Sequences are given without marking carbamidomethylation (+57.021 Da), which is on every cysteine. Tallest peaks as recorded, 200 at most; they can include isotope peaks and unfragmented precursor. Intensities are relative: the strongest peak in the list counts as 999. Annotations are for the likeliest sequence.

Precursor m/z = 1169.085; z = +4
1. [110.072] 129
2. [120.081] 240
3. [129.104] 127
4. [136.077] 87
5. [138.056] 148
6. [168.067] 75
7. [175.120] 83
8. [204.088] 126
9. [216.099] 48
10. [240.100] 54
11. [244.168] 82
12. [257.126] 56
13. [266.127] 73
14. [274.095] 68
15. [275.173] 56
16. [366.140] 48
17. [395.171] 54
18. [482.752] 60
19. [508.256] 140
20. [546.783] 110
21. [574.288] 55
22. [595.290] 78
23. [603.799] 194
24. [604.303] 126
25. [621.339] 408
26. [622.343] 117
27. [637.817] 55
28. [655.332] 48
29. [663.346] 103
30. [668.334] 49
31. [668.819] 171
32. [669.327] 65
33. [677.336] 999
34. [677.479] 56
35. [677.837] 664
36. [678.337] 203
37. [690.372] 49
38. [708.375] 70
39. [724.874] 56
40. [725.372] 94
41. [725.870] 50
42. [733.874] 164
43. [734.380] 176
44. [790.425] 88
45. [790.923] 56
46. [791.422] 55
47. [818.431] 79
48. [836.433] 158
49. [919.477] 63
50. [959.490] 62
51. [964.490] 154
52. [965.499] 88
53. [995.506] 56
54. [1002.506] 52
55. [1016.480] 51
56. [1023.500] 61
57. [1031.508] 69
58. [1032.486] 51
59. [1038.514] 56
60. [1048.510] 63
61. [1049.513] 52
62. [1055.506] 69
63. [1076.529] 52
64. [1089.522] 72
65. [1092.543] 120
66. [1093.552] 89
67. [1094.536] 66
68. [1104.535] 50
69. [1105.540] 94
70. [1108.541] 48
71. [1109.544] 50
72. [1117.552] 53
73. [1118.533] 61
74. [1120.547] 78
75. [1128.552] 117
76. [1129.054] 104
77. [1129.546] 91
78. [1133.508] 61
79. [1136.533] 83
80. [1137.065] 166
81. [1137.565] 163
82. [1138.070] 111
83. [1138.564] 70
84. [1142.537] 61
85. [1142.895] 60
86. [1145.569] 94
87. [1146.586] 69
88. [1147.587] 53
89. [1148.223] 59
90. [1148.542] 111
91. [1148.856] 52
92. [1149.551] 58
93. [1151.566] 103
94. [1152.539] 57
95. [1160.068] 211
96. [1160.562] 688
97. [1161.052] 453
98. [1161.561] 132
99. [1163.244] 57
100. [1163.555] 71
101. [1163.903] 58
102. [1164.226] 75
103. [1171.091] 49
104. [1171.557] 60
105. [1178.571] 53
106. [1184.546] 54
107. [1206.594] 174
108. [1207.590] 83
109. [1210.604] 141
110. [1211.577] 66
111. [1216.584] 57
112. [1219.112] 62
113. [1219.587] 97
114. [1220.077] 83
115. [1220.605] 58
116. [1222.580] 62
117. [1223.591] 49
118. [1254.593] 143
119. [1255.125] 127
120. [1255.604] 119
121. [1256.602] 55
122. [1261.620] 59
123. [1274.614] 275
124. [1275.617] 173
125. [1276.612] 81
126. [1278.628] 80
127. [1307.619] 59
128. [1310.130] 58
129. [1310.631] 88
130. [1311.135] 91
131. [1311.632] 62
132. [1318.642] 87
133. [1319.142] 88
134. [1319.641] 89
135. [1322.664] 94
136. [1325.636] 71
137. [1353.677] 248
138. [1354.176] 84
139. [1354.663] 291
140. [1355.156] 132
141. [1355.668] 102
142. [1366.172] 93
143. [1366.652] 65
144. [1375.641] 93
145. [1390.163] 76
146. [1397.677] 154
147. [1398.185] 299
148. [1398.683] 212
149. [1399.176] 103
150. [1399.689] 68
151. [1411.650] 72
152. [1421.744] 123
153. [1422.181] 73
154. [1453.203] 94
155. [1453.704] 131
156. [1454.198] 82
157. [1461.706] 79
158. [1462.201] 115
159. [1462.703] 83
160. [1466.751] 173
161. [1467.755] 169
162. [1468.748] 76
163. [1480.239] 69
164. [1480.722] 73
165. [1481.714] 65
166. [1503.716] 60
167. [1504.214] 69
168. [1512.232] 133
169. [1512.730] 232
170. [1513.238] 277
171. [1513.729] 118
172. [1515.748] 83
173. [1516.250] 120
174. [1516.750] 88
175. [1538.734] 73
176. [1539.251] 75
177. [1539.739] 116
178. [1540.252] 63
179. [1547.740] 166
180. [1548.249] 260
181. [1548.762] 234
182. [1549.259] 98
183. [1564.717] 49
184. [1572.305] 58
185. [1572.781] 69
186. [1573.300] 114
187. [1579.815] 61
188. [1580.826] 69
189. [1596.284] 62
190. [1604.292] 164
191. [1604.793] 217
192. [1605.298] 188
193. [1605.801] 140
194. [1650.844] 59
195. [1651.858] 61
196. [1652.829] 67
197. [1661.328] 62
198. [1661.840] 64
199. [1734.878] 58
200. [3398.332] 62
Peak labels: 275.173 y2 +QK, 663.346 y5 +M(+15.99)LQ, 919.477 y7 +QQ, 1048.510 y8 +E, 1274.614 y10 +PE, 637.817 y10(2+), 1375.641 y11 +T, 1031.508 y17(2+), 1145.569 y19(2+) +LD, 1219.112 y20(2+) +F, 1254.593 y21(2+) +A, 1318.642 y22(2+) +Q, 1397.677 y24(2+) +SA, 1461.706 y25(2+) +Q, 1512.232 y26(2+) +T, 1547.740 y27(2+) +A, 1604.292 y28(2+) +L, 1322.664 y34(3+), 266.127 b2 +HQ, 395.171 b3 +E, 508.256 b4 +L, 621.339 b5 +L, 708.375 b6 +S, 836.433 b7 +Q, 964.490 b8 +Q, 482.752 b8(2+), 1092.543 b9 +Q, 546.783 b9(2+), 1206.594 b10 +N, 603.799 b10(2+), 1353.677 b11 +F, 677.336 b11(2+), 1466.751 b12 +I, 733.874 b12(2+), 1579.815 b13 +L, 790.425 b13(2+), 1650.844 b14 +A, 129.104 y1-H2O, 1136.533 y19-H2O(2+), 1137.065 y19-NH3(2+), 1310.130 y22-NH3(2+), 1453.203 y25-NH3(2+), 1480.239 y26-CH4SO(2+), 1503.716 y26-NH3(2+), 1515.748 y27-CH4SO(2+), 1538.734 y27-H2O(2+), 690.372 b6-H2O, 818.431 b7-H2O, 595.290 b10-NH3(2+), 668.334 b11-H2O(2+), 668.819 b11-NH3(2+), 724.874 b12-H2O(2+), 725.372 b12-NH3(2+), 1734.878 b15-NH3, 216.099 internal SQ, 257.126 internal QQ, 110.072 imm(H), 120.081 imm(F), 604.303 b10(2+) 13C, 622.343 b5 13C, 677.837 b11(2+) 13C, 678.337 b11(2+) 13C2, 725.870 b12-NH3(2+) 13C, 734.380 b12(2+) 13C, 790.923 b13(2+) 13C, 791.422 b13(2+) 13C2, 965.499 b8 13C, 1049.513 y8 13C, 1093.552 b9 13C, 1137.565 y19-NH3(2+) 13C, 1138.070 y19-NH3(2+) 13C2, 1138.564 y19-NH3(2+) 13C3, 1207.590 b10 13C, 1275.617 y10 13C, 1276.612 y10 13C2, 1310.631 y22-NH3(2+) 13C, 1311.135 y22-NH3(2+) 13C2, 1311.632 y22-NH3(2+) 13C3, 1319.142 y22(2+) 13C, 1319.641 y22(2+) 13C2, 1398.185 y24(2+) 13C, 1398.683 y24(2+) 13C2, 1399.176 y24(2+) 13C3, 1453.704 y25-NH3(2+) 13C, 1454.198 y25-NH3(2+) 13C2, 1462.201 y25(2+) 13C, 1462.703 y25(2+) 13C2, 1467.755 b12 13C, 1468.748 b12 13C2, 1504.214 y26-NH3(2+) 13C, 1512.730 y26(2+) 13C, 1513.238 y26(2+) 13C2, 1513.729 y26(2+) 13C3, 1516.250 y27-CH4SO(2+) 13C, 1516.750 y27-CH4SO(2+) 13C2, 1548.249 y27(2+) 13C, 1548.762 y27(2+) 13C2, 1549.259 y27(2+) 13C3, 1580.826 b13 13C, 1604.793 y28(2+) 13C, 1605.298 y28(2+) 13C2, 1605.801 y28(2+) 13C3, 1651.858 b14 13C
Sequence: HQELLSQQQNFILATQSAQAFLDQHGHNLTPEEQQM(+15.99)LQQK (99%)
Molecular formula: C201H314N60O67S | Calculated mass: 4672.2729 Da | Intensity explained: 62% | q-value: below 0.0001 | From protein: Microtubule-actin cross-linking factor 1, isoforms 1/2/3/4/5 (MACF1, Q9UPN3) | Protein's organism: Homo sapiens | Neutral mass: 4672.311 Da | Order not shown by the fragments: H1-Q2, S17-A18, L22-D23, Q24-L29, P31-E32, M36-Q38, Q39-K40

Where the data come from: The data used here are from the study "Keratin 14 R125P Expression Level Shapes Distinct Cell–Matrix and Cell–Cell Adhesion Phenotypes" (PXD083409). The origin of the sample is Homo sapiens. Recorded for this sample: material: integrin adhesion complexes from keratinocytes; time: 72 h culture; extract: DTBP-crosslinked integrin adhesion complex isolation, in-gel trypsin digestion. Digestion: trypsin. MS instrument: Q Exactive HF.